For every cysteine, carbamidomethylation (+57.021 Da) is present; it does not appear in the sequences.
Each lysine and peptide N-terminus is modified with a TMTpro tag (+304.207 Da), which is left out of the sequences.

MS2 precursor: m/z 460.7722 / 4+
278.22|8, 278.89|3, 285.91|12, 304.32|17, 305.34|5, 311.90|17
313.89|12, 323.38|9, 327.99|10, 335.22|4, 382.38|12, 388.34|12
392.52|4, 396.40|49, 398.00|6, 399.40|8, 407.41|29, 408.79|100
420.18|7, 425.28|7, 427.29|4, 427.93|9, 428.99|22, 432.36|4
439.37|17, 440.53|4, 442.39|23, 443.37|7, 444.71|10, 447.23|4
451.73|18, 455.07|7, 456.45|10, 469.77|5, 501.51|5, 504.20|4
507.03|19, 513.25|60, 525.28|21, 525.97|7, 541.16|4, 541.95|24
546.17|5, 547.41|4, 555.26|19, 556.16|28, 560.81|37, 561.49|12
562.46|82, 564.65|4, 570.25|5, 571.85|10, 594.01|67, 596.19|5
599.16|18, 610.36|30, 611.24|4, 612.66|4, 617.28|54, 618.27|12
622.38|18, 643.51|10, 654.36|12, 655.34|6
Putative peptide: HLVHKPSEER
How sure: 0.99
Mods: only the fixed ones
Formula: C69[13C]14H136N20[15N]4O22
Monoisotopic mass: 1839.0612 Da
Bond coverage: 6 of 9
Organism: Homo sapiens
Measured neutral mass: 1839.060 Da
Stretches of unproven order: P6-E8, E9-R10
Peak identities: b2++ = 278.22; y2+ = 304.32; b3++ = 327.99; b4++ or y7+++ = 396.40; b5+++ = 408.79; b1+ = 442.39; b1+ 13C = 443.37; parent-H2O++++ = 456.45; b8+++ = 513.25; y6++ = 525.28; b2+ = 555.26; y7++ = 594.01; y5+ = 617.28; y5+ 13C = 618.27; y8++ = 643.51; b3+ = 654.36; b3+ 13C = 655.34

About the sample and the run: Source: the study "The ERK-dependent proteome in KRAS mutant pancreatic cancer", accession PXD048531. The sample originates from Homo sapiens. Recorded for this sample: material: cultured cells; health: pancreatic ductal adenocarcinoma (KRAS mutant); extract: total peptides (global proteome); multiplexed conditions: SCH772984 1 uM vs vehicle (DMSO), 1 h and 24 h; fraction: 8. The proteins had been digested by trypsin. MS2 spectra: CID, acquired on Orbitrap Fusion Lumos. Fragment tolerance: 0.5 m/z.